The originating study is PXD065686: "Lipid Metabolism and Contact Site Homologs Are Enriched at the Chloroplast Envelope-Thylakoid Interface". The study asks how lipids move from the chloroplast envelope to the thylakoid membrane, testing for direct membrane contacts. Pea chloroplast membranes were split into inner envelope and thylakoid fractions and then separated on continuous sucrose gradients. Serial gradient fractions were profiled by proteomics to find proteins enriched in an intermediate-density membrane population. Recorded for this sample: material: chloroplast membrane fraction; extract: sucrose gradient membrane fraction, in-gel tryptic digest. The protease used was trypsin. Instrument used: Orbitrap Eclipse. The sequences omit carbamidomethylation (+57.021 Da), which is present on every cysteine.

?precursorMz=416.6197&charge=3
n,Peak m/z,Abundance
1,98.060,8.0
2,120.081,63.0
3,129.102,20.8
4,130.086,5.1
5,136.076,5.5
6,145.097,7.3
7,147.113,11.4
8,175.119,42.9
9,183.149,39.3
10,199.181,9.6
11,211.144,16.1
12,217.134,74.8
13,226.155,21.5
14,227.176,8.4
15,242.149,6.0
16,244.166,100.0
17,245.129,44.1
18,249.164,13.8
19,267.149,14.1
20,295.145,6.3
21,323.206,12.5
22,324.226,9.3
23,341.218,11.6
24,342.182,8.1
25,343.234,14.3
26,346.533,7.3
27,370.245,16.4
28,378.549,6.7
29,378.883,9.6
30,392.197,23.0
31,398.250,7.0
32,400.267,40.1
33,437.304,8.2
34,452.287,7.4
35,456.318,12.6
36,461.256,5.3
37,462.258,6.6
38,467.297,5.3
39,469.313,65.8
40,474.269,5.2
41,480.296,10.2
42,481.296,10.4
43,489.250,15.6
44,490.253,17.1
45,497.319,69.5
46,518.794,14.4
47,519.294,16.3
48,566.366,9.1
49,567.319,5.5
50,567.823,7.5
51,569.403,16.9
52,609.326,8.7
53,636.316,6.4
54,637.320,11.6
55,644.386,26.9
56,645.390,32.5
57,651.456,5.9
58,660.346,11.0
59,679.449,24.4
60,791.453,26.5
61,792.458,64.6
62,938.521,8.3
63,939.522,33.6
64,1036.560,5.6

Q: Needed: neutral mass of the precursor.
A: 1246.837 Da; that is (m/z − 1.00728) times 3.

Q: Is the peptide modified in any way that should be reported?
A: None.

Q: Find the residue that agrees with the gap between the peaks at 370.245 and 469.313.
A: The peaks are 99.068 apart, matching valine (V) with residue mass 99.068.

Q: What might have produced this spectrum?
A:
1. KQLVPLLLVPK	99%

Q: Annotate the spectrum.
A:
| m/z | ion |
|---|---|
| 147.113 | y1+ |
| 244.166 | y2+ |
| 343.234 | y3+ |
| 456.318 | y4+ |
| 569.403 | y5+ |
| 370.245 | b3+ |
| 469.313 | b4+ |
| 566.366 | b5+ |
| 679.449 | b6+ |
| 129.102 | y1-H2O+ |
| 130.086 | y1-NH3+ |
| 120.081 | b2-H2O++ |
| 452.287 | b4-NH3+ |
| 226.155 | b4-H2O++ |
| 651.456 | a6+ |
| 324.226 | PLL internal |
| 341.218 | QLV internal |
Probable co-eluting peptide: LPPFFFPPKR/3 at m/z 415.91, with y1+ 175.119, b2+ 211.144, y3+ 400.267, y4+ 497.319, y5+ 644.386, y6+ 791.453, y7+ 938.521